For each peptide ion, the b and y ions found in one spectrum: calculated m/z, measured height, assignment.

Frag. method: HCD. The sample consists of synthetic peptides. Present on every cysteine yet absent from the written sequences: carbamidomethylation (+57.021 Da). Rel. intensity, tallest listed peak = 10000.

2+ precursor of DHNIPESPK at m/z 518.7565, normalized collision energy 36
147.113 1065 y1, 244.166 5396 y2, 253.093 10000 b2, 289.140 28 b5(2+), 331.198 3330 y3,
367.136 6509 b3, 460.240 303 y4, 461.243 1318 y8(2+), 480.220 3267 b4, 557.293 7959 y5,
577.273 101 b5, 670.377 1586 y6, 706.315 341 b6, 784.420 2634 y7, 793.348 252 b7

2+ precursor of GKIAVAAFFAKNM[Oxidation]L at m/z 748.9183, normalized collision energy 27
132.102 166 y1, 186.124 6636 b2, 279.137 1732 y2, 299.208 3938 b3, 370.245 5537 b4,
393.180 2142 y3, 469.313 7324 b5, 521.275 3923 y4, 540.350 4661 b6, 592.312 3926 y5,
609.853 880 b12(2+), 611.388 4031 b7, 683.371 4177 b13(2+), 720.408 526 y13(2+), 739.381 4561 y6,
758.456 2847 b8, 886.449 5522 y7, 905.524 1696 b9, 957.486 6074 y8, 976.561 2061 b10,
1028.523 10000 y9, 1104.656 1184 b11, 1127.592 3435 y10, 1198.629 4985 y11, 1218.699 725 b12,
1311.713 2114 y12

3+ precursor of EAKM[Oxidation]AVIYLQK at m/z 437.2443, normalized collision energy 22
147.113 369 y1, 194.631 49 y3(2+), 201.087 55 b2, 238.612 17 b4(2+), 274.131 300 b5(2+),
275.171 1024 y2, 276.163 1353 y4(2+), 323.665 1328 b6(2+), 329.182 71 b3, 332.705 2108 y5(2+),
380.207 215 b7(2+), 382.239 104 y6(2+), 388.255 2805 y3, 461.739 96 b8(2+), 476.217 77 b4,
491.276 15 y8(2+), 547.254 1266 b5, 551.319 9858 y4, 555.323 389 y9(2+), 590.842 138 y10(2+),
646.323 1787 b6, 664.403 10000 y5, 759.407 302 b7, 763.471 234 y6, 834.508 39 y7,
922.470 64 b8

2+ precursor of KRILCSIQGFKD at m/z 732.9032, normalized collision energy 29
134.045 389 y1, 262.140 10000 y2, 285.203 964 b2, 379.721 311 b6(2+), 398.287 347 b3,
409.208 1827 y3, 436.263 405 b7(2+), 466.230 4247 y4, 500.292 1224 b8(2+), 511.371 1667 b4,
528.803 1782 b9(2+), 594.288 1519 y5, 602.337 3260 b10(2+), 666.384 9013 b11(2+), 668.856 797 y11(2+),
671.402 433 b5, 707.372 435 y6, 758.434 1415 b6, 794.404 715 y7, 871.518 4315 b7,
954.435 684 y8, 999.577 6775 b8, 1056.598 4474 b9, 1067.519 280 y9, 1180.603 530 y10,
1203.667 7256 b10

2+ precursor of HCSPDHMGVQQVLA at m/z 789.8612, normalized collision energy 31
203.139 408 y2, 298.097 1721 b2, 385.129 557 b3, 430.266 129 y4, 433.158 295 b7(2+),
461.668 1467 b8(2+), 511.203 1409 b9(2+), 575.232 4294 b10(2+), 597.209 393 b5, 639.261 10000 b11(2+),
688.795 3022 b12(2+), 734.267 684 b6, 745.337 531 b13(2+), 865.308 761 b7, 922.329 364 b8,
982.514 111 y9, 1021.398 1139 b9, 1149.456 1049 b10, 1277.515 403 b11, 1281.626 268 y12,
1376.583 177 b12, 1441.656 141 y13

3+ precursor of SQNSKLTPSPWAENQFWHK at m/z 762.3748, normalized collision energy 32
147.113 2722 y1, 216.098 8125 b2, 284.172 7124 y2, 330.141 734 b3, 380.203 402 b7(2+),
417.173 1489 b4, 428.730 510 b8(2+), 430.214 876 y6(2+), 470.251 4045 y3, 472.246 396 b9(2+),
494.735 309 y7(2+), 520.772 1528 b10(2+), 530.254 1074 y8(2+), 545.268 315 b5, 613.812 392 b11(2+),
617.319 2316 y4, 623.294 1129 y9(2+), 649.330 448 b12(2+), 658.352 3201 b6, 671.820 8550 y10(2+),
715.336 374 y11(2+), 745.378 1792 y5, 759.400 6816 b7, 763.862 1212 y12(2+), 814.386 1301 y13(2+),
856.452 365 b8, 859.421 3657 y6, 870.928 360 y14(2+), 908.437 838 b16(2+), 943.484 5952 b9,
988.464 6401 y7, 1035.513 793 y17(2+), 1059.501 10000 y8, 1245.580 3474 y9, 1342.633 2291 y10,
1526.718 508 y12

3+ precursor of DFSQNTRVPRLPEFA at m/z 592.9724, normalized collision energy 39
237.123 1599 y2, 263.103 862 b2, 463.219 512 y4, 576.303 267 y5, 593.341 1204 y10(2+),
601.307 902 b10(2+), 650.362 882 y11(2+), 706.376 606 b12(2+), 714.391 1432 y12(2+), 757.907 10000 y13(2+),
770.897 3528 b13(2+), 829.457 1359 y7, 831.442 395 y14(2+), 849.385 210 b7, 928.525 509 y8

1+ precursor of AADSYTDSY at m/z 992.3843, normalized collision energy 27
143.081 1761 b2, 182.081 928 y1, 258.108 5200 b3, 269.113 5288 y2, 345.140 10000 b4,
384.140 1428 y3, 485.188 4270 y4, 508.204 8838 b5, 609.251 7188 b6, 648.251 4033 y5,
724.278 6279 b7, 735.283 784 y6, 811.310 4829 b8, 850.310 453 y7, 921.347 130 y8

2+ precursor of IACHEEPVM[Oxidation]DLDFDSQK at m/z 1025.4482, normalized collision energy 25
362.203 5112 y3, 477.230 2004 y4, 482.218 1990 b4, 611.261 4309 b5, 624.299 3855 y5,
739.326 1525 y6, 740.303 10000 b6, 852.410 2079 y7, 853.372 5093 y14(2+), 888.366 1860 b15(2+),
933.388 5645 y15(2+), 936.424 1635 b8, 967.437 1307 y8, 968.906 2766 y16(2+), 1083.460 2321 b9,
1198.487 1892 b10, 1310.593 7012 y11, 1311.571 3013 b11, 1426.598 2126 b12, 1439.636 2489 y12,
1568.678 2332 y13, 1688.693 1562 b14

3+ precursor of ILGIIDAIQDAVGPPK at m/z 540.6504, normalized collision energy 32
147.113 807 y1, 171.113 1290 y3(2+), 227.175 3035 b2, 244.166 1902 y2, 249.158 276 y5(2+),
284.197 3271 b3, 341.218 7607 y3, 397.281 2277 b4, 398.240 9956 y4, 406.219 643 y8(2+),
497.308 3921 y5, 510.365 689 b5, 568.345 2920 y6, 625.392 1703 b6, 683.372 8530 y7,
696.429 4631 b7, 809.513 572 b8, 811.431 10000 y8, 924.515 1284 y9, 995.552 1171 y10,
1052.599 662 b10, 1110.579 1570 y11, 1123.636 263 b11, 1223.663 373 y12

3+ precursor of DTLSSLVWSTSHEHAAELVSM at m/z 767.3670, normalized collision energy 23
150.058 3701 y1, 217.082 1141 b2, 237.090 10000 y2, 330.166 220 b3, 336.159 330 y3,
417.198 390 b4, 578.285 88 y5, 617.314 141 b6, 699.820 144 y13(2+), 716.383 203 b7,
790.871 85 b14(2+), 792.859 243 y14(2+), 826.389 219 b15(2+), 842.393 436 y15(2+), 861.908 383 b16(2+),
898.935 304 y16(2+), 902.462 267 b8, 926.429 1953 b17(2+), 942.451 856 y17(2+), 982.971 6133 b18(2+),
985.967 2455 y18(2+), 986.461 2317 y9, 1032.505 9922 b19(2+), 1042.510 1736 y19(2+), 1076.021 2881 b20(2+)